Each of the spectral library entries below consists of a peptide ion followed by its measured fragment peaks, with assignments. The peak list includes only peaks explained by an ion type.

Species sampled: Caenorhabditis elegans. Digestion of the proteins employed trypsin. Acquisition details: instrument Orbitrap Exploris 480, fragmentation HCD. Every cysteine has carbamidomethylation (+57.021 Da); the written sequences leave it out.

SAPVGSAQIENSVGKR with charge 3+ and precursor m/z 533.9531
131.081 67 a2+
159.075 22 b2+
169.133 79 int. PV-CO
175.118 17 y1+
197.128 31 int. PV
254.148 7 int. PVG
256.128 5 b3+
330.692 4 y6++
341.180 6 int. PVGS
344.153 8 int. GSAQ
360.233 21 y3+
386.208 4 y7-H2O++
395.216 5 y7++
412.216 9 b5+
451.752 6 y8++
459.303 10 y4+
481.262 65 y14+++
506.779 4 y9-H2O++
507.270 10 y9-NH3++
515.778 6 y9++
540.274 32 int. PVGSAQ
546.333 16 y5+
551.304 13 y10++
586.300 4 y11-NH3++
594.815 14 y11++
614.324 5 y12-H2O++
614.819 11 y12-NH3++
623.327 100 y12++
643.350 5 y6-NH3+
660.376 40 y6+
664.351 6 y13-NH3++
664.847 6 y13-NH3++ M+1
672.861 45 y13++
712.872 7 y14-NH3++
721.388 31 y14++
721.887 36 y14++ M+1
772.400 11 y7-NH3+
789.416 48 y7+
902.507 30 y8+
1030.563 13 y9+
1101.603 7 y10+
1245.655 11 y12+
Confidence: 0.99

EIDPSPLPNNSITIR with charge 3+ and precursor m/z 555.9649
175.118 23 y1+
215.138 44 a2+
225.124 10 b2-H2O+
300.116 17 int. DPS
340.147 13 b3-H2O+
389.246 35 y3+
449.239 23 y8-NH3++
457.754 58 y8++
502.331 26 y4+
524.235 21 b5-H2O+
542.249 13 b5+
589.367 21 y5+
639.303 12 b6+
817.446 27 y7+
833.435 24 parent++
897.477 29 y8-NH3+
914.501 100 y8+
1124.639 9 y10+
Confidence: 0.99

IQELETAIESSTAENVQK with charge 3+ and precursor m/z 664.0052
129.102 23 y1-H2O+
130.086 17 y1-NH3+
147.112 41 y1+
157.133 11 int. AI-CO
173.092 11 int. TA
185.127 14 int. AI
189.086 10 int. ST
199.071 12 int. ES-H2O
215.138 19 int. EL-CO
217.082 10 int. ES
225.122 19 b2-NH3+
242.148 54 b2+
243.131 33 int. EL
257.160 12 y2-H2O+
258.108 21 int. QE
258.144 17 y2-NH3+
275.170 29 y2+
354.168 11 b3-NH3+
371.193 44 b3+
374.238 17 y3+
415.215 14 int. LETA
484.277 15 b4+
488.279 30 y4+
613.319 18 b5+
617.323 56 y5+
688.359 76 y6+
696.350 24 b6-H2O+
714.370 18 b6+
767.389 48 b7-H2O+
785.399 83 b7+
789.406 62 y7+
876.437 57 y8+
898.487 23 b8+
963.468 100 y9+
1074.498 23 y10-H2O+
1092.507 61 y10+
Confidence: 0.99

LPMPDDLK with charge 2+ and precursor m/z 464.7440
129.101 38 y1-H2O+
147.113 28 y1+
211.143 16 b2+
260.196 26 y2+
328.114 16 int. PDD
375.220 15 y3+
408.200 30 y7++
587.300 100 y5+
718.339 26 y6+
815.396 28 y7+
Confidence: 0.99

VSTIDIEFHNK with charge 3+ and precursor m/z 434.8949
120.080 21 Imm-F
159.112 44 a2+
187.108 22 b2+
261.155 25 y2+
330.163 14 int. TID
398.211 28 y3+
417.193 13 int. STID
451.720 11 y7++
508.260 18 y8++
545.281 29 y4+
602.303 14 y10++
674.323 51 y5+
787.403 34 y6+
902.432 100 y7+
1015.514 19 y8+
Confidence: 0.99